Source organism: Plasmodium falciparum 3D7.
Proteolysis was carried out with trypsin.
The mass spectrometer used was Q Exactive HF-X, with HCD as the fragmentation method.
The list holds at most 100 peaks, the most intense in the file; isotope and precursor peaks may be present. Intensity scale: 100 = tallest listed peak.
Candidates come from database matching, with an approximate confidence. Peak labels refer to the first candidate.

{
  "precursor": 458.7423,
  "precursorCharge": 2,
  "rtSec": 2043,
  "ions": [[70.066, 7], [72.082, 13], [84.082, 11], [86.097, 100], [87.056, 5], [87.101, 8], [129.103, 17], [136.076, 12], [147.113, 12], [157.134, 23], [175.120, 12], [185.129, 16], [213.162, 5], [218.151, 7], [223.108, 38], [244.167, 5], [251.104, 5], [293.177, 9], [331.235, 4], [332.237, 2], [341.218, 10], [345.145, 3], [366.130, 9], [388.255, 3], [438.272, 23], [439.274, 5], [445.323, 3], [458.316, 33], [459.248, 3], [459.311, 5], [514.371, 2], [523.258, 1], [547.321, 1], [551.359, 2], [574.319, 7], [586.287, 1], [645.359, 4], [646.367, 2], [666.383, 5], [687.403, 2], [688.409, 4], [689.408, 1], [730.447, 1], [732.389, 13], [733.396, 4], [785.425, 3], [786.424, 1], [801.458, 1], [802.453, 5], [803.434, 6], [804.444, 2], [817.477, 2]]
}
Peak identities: 147.113 y1, 244.167 y2, 341.218 y3, 438.272 y4, 551.359 y5, 666.383 y6, 251.104 b2, 366.130 b3, 129.103 y1-H2O, 223.108 a2, 70.066 imm(P), 84.082 imm(K-NH3), 86.097 imm(L/I), 136.076 imm(Y), 87.101 imm(L/I)+i, 439.274 y4+i
Best match: SYDIPPPK - very strong
Calculated mass: 915.4702 Da
Precursor mass error: -0.1 ppm
Explained intensity: 56%
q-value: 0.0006
Protein: Phosphoglycerate mutase (PF3D7_1120100, Q8IIG6)
Position in protein: 118-125
Measured neutral mass: 915.470 Da
Order not shown by the fragments: S1-Y2